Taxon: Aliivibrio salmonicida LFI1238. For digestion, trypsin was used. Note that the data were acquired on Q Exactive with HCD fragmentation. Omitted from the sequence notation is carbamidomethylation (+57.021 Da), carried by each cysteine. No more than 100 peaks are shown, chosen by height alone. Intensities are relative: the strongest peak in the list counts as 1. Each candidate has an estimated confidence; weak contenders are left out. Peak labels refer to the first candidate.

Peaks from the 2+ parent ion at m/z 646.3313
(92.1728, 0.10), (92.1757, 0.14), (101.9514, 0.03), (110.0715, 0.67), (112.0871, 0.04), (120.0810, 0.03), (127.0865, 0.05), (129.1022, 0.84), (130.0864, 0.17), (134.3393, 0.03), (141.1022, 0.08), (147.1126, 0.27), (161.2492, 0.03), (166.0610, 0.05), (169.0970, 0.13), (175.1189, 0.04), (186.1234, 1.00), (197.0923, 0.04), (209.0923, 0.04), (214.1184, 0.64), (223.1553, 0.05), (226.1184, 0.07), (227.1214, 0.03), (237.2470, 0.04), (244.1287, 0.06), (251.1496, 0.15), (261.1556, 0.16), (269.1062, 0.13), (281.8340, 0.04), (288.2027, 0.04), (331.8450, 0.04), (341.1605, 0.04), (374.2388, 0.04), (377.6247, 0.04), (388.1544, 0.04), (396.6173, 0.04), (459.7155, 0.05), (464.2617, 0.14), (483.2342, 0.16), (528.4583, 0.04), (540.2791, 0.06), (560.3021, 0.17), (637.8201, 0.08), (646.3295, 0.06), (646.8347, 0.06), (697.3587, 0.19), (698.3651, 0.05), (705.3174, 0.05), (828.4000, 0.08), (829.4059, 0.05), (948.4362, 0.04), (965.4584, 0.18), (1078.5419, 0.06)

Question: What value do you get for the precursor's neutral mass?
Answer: With 1.00728 as the proton mass, (m/z − 1.00728) × 2 = 1290.648 Da.

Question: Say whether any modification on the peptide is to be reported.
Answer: No modifications to list.

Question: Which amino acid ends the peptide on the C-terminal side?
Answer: K, lysine.

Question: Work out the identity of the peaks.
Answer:
147.1126  y1
261.1556  y2
374.2388  y3
560.3021  y5
697.3587  y6
828.4000  y7
965.4584  y8
483.2342  y8^2
1078.5419  y9
214.1184  b2
464.2617  b4
459.7155  b8^2
129.1022  y1-18
130.0864  y1-17
244.1287  y2-17
948.4362  y8-17
197.0923  b2-17
186.1234  a2
637.8201  precursor-17^2
646.3295  precursor^2
223.1553  internal IH-28
251.1496  internal IH
269.1062  internal HM
110.0715  imm(H)
646.8347  precursor^2 isotope
698.3651  y6 isotope
829.4059  y7 isotope

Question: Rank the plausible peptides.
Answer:
#1 NVIHMHGELNK (confidence 99%)

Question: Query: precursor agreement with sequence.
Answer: That is an error of -1.7 ppm, since the calculated m/z is 646.3324.

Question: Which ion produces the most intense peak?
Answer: m/z 186.1234 is due to a2, that is, the first 2 residues (NV), charge 1+, minus CO.